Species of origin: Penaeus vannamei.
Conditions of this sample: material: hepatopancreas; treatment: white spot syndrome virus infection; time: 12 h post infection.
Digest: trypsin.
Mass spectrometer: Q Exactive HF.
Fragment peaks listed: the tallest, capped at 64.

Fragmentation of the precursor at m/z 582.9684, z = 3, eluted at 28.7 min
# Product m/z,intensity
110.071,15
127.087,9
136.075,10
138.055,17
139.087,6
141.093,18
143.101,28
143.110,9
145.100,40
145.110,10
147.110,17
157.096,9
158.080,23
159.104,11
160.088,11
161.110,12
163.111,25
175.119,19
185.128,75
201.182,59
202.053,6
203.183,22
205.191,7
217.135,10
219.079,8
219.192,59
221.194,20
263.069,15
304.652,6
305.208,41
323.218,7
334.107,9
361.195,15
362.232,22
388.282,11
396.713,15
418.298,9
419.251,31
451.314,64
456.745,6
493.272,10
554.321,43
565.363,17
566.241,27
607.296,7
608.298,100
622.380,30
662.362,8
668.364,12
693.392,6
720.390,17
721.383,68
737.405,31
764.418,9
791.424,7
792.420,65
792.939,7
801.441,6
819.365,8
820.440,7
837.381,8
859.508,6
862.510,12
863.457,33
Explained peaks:
* 451.314 = y(1) +K[iTRAQ8plex]
* 565.363 = y(2) +N
* 622.380 = y(3) +G
* 737.405 = y(4) +D
* 362.232 = b(1) +[iTRAQ8plex]-G
* 493.272 = b(2) +M
* 608.298 = b(3) +D
* 721.383 = b(4) +L
* 792.420 = b(5) +A
* 863.457 = b(6) +A
* 820.440 = y(5)-CH4SO
* 693.392 = a(4)
* 334.107 = internal AM[Oxidation]D
Possible peptides: {"[iTRAQ8plex]-GMDLAAM[Oxidation]DGNK[iTRAQ8plex]": 0.99}
Elemental formula: C58[13C]14H123N19[15N]2O24S2; Monoisotopic mass: 1745.8902 Da; Intensity explained: 34%; Cleavages seen: 10 of 10; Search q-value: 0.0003